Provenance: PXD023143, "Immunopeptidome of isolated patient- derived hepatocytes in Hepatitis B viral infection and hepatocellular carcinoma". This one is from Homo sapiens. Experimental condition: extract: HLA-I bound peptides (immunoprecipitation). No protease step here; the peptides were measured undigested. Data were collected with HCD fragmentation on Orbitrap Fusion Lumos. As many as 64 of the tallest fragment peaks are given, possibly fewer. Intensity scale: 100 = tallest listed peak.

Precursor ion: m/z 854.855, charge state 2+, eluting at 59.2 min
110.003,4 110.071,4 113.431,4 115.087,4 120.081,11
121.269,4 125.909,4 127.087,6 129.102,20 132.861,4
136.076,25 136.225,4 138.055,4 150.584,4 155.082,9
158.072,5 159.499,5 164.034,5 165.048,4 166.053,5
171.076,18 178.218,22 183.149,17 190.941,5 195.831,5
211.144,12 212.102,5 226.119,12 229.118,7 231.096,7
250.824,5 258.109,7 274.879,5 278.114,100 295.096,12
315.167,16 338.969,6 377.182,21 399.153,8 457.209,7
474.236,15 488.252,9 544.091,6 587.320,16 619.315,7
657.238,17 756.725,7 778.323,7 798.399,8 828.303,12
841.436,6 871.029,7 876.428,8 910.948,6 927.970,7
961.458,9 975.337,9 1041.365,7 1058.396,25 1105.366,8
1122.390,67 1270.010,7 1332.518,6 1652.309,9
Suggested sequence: YNVPIPEGDEEGNM(ox)E
P(correct): 0.90
Mods: oxidation on M14
Monoisotopic mass: 1707.6934 Da
Backbone bonds with an ion: 5 of 14
Protein match: Protein kinase C alpha type (PRKCA, P17252)
Species: Homo sapiens
Measured neutral mass: 1707.695 Da
Fragment assignments: 136.076 [imm(Y)], 231.096 [y2-64], 278.114 [b2], 295.096 [y2], 377.182 [b3], 399.153 [int(PEGD)], 457.209 [b4-17], 474.236 [b4], 587.320 [b5], 657.238 [int(PEGDEE)], 1058.396 [y10-64], 1105.366 [y10-17], 1122.390 [y10], 1332.518 [y12]